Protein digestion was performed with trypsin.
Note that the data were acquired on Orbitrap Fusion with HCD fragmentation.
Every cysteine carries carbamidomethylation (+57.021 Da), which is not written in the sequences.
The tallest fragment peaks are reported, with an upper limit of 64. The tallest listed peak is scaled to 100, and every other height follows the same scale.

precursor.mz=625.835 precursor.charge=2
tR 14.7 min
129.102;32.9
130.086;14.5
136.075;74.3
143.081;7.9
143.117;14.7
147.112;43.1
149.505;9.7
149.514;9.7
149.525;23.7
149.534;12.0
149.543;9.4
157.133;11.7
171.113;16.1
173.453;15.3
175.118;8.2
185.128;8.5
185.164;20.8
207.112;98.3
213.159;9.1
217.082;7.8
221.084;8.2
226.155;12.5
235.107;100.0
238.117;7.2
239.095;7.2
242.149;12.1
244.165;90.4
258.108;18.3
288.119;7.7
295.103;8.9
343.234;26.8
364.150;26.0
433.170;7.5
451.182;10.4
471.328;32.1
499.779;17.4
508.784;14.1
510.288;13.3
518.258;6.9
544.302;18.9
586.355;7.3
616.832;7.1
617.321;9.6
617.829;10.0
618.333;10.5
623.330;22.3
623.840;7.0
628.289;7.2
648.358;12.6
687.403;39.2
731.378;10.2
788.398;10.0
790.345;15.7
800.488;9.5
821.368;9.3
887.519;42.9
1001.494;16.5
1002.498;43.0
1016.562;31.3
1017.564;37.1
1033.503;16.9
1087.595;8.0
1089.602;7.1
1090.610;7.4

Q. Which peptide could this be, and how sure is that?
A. YAQ[Deamidated]SLTDKPVK (confident)

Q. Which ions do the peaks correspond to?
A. y1 +K (147.112), y3 +PV (343.234), y4 +K (471.328), y5 +D (586.355), y6 +T (687.403), y7 +L (800.488), y8 +S (887.519), y9 +Q[Deamidated] (1016.562), y9++ (508.784), y10 +A (1087.595), y10++ (544.302), b2 +YA (235.107), b3 +Q[Deamidated] (364.150), b4 +S (451.182), y1-H2O (129.102), y1-NH3 (130.086), y9-H2O++ (499.779), b4-H2O (433.170), a2 (207.112), p-H2O++ (616.832), p-NH3++ (617.321), int Q[Deamidated]S (217.082), int KP (226.155), int AQ[Deamidated]S (288.119), imm. Y (136.075), y9 M+1 (1017.564)

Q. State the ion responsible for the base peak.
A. The peak at m/z 235.107 is the ion b2, which here means the first 2 residues (YA), charge 1+.

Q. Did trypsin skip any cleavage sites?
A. The peptide contains none.

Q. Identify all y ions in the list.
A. y1, y3, y4, y5, y6, y7, y8, y9 and y10.

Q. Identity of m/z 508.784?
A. m/z 508.784 is y9++: the last 9 residues (QSLTDKPVK), charge 2+.